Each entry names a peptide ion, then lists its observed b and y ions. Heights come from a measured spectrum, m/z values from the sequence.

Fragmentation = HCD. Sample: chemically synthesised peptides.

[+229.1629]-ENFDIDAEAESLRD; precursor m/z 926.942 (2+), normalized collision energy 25
735.35[500] (b(4))
860.42[999] (b(13)++)
890.42[999] (y(8))
963.46[999] (b(6))
1118.53[500] (y(10))

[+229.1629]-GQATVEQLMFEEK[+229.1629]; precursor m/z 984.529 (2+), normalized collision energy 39
287.19[440] (b(1))
376.28[729] (y(1))
415.25[789] (b(2))
486.29[619] (b(3))
505.32[390] (y(2))
587.34[999] (b(4))
634.36[210] (y(3))
686.40[490] (b(5))
781.43[260] (y(4))
815.45[689] (b(6))
912.47[250] (y(5))
943.50[759] (b(7))
1025.55[120] (y(6))
1056.59[310] (b(8))
1153.61[70] (y(7))
1187.63[130] (b(9))
1282.66[90] (y(8))
1334.70[50] (b(10))
1381.72[40] (y(9))
1463.74[30] (b(11))
1482.77[30] (y(10))

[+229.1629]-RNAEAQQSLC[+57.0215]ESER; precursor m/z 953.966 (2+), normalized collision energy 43
175.12[999] (y(1))
304.16[90] (y(2))
386.27[290] (b(1))
391.19[370] (y(3))
514.28[280] (b(7)++)
520.24[120] (y(4))
557.79[300] (b(8)++)
571.35[80] (b(3))
614.34[130] (b(9)++)
700.39[250] (b(4))
758.87[110] (b(11)++)
771.43[180] (b(5))
793.35[100] (y(6))
899.49[180] (b(6))
1027.55[90] (b(7))
1114.58[80] (b(8))
1207.54[170] (y(10))
1407.62[110] (y(12))

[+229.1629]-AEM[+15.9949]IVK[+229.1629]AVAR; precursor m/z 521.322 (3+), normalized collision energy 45
175.12[999] (y(1))
246.16[110] (y(2))
301.21[310] (b(1))
345.22[60] (y(3))
387.26[80] (y(5)++)
416.26[150] (y(4))
430.25[430] (b(2))
436.80[80] (y(6)++)
493.34[130] (y(7)++)
573.85[50] (b(6)++)
577.29[90] (b(3))
609.37[50] (b(7)++)
690.37[40] (b(4))
773.52[70] (y(5))
872.59[60] (y(6))
985.67[30] (y(7))

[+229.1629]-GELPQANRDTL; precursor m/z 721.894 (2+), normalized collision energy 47
132.10[20] (y(1))
233.15[30] (y(2))
287.19[200] (b(1))
416.23[999] (b(2))
504.28[40] (y(4))
529.32[799] (b(3))
548.31[10] (b(8)++)
605.82[20] (b(9)++)
618.32[20] (y(5))
626.37[60] (b(4))
689.36[30] (y(6))
754.43[120] (b(5))
817.42[20] (y(7))
825.47[30] (b(6))
914.47[100] (y(8))
939.51[20] (b(7))
1027.55[40] (y(9))

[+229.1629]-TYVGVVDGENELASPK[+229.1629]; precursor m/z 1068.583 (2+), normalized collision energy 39
331.22[360] (b(1))
376.28[230] (y(1))
473.33[999] (y(2))
494.28[460] (b(2))
560.36[330] (y(3))
593.35[310] (b(3))
631.40[180] (y(4))
650.37[450] (b(4))
744.48[100] (y(5))
749.44[330] (b(5))
848.51[150] (b(6))
873.52[30] (y(6))
963.53[260] (b(7))
987.57[30] (y(7))
1020.56[40] (b(8))
1149.60[60] (b(9))
1173.63[80] (y(9))
1263.64[40] (b(10))
1288.66[30] (y(10))
1387.73[20] (y(11))
1392.68[50] (b(11))
1505.77[30] (b(12))
1543.82[10] (y(13))